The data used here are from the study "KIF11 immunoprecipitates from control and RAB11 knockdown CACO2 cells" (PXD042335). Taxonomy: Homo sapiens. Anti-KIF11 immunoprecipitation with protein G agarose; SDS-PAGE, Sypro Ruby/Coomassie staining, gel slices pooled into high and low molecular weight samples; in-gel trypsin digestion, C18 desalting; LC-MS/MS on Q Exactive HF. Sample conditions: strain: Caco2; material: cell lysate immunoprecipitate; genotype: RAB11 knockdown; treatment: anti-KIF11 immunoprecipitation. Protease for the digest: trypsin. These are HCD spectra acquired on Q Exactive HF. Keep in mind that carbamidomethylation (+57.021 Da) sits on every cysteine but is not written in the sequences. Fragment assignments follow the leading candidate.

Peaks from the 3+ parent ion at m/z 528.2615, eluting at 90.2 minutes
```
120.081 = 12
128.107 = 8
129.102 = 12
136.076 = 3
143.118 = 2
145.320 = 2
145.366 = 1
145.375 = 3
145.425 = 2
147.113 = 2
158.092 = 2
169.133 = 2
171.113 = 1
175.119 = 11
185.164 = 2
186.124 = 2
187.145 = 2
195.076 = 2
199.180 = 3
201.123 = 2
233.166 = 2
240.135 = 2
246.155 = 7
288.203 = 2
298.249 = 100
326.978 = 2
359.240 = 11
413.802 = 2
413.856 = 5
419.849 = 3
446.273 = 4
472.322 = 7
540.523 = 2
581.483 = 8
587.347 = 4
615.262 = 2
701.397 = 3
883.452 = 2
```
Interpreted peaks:
ion	m/z
y(1) +R	175.119
y(2) +A	246.155
y(3) +L	359.240
y(4) +L	472.322
y(5) +D	587.347
y(6) +N	701.397
b(2) +GK	186.124
b(4) +FL	446.273
y(1)-NH3	158.092
imm. F	120.081
First choice: GKFLEM(+15.99)CNDLLAR
Conf.: confident
Modifications: oxidation on M6
Molecular formula: C67H111N19O21S2
Calculated monoisotopic mass: 1581.7643 Da
Precursor mass error: -1.0 ppm
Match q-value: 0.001
Protein: Heat shock 70 kDa protein 4 (HSPA4, P34932)